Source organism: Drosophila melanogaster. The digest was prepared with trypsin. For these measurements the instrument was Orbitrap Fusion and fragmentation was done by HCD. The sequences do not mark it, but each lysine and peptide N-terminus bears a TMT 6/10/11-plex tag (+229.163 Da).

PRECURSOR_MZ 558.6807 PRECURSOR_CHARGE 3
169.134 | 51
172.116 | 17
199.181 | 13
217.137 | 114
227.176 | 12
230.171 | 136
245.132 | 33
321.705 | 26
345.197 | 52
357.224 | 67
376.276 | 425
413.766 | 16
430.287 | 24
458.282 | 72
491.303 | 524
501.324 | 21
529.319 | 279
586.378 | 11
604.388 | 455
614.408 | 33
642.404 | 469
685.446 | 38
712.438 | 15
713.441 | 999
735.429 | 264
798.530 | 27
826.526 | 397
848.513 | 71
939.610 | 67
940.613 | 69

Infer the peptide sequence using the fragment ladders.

The neutral mass is 1673.020 Da for the 3+ precursor at m/z 558.6807.

y series, reading in from the C-terminus, initial value water plus a proton (19.018):
y1 376.276: +357.258 = K(+229.16)
y2 491.303: +115.027 = D
y3 604.388: +113.085 = L/I
y4 735.429: +131.041 = M
y5 848.513: +113.084 = L/I
Between the last y ion and the whole peptide (MH+): 825.51 = residues not identified by this step

The b ions, taken from the N-terminus, build up from a proton (1.007):
b1 345.197: +344.190 = D with the terminal +229.16
b2 458.282: +113.085 = L/I
b3 529.319: +71.037 = A
b4 642.404: +113.085 = L/I
b5 713.441: +71.037 = A
b6 826.526: +113.085 = L/I
b7 939.610: +113.084 = L/I

The spectrum matches DLALAILMLDK, whose calculated mass is 1673.020 Da. Note that the steps do not separate L from I.

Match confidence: 0.99
Peak annotations:
ion	m/z
y1	376.276
y2	491.303
y3	604.388
y4	735.429
y5	848.513
b1	345.197
b2	458.282
b3	529.319
b4	642.404
b5	713.441
b6	826.526
b7	939.610
y3-H2O	586.378
a2	430.287
a3	501.324
a4	614.408
a5	685.446
a6	798.530
IL-CO internal	199.181
LM-CO internal	217.137
IL internal	227.176
LM internal	245.132
whole tag	230.171
b7 M+1	940.613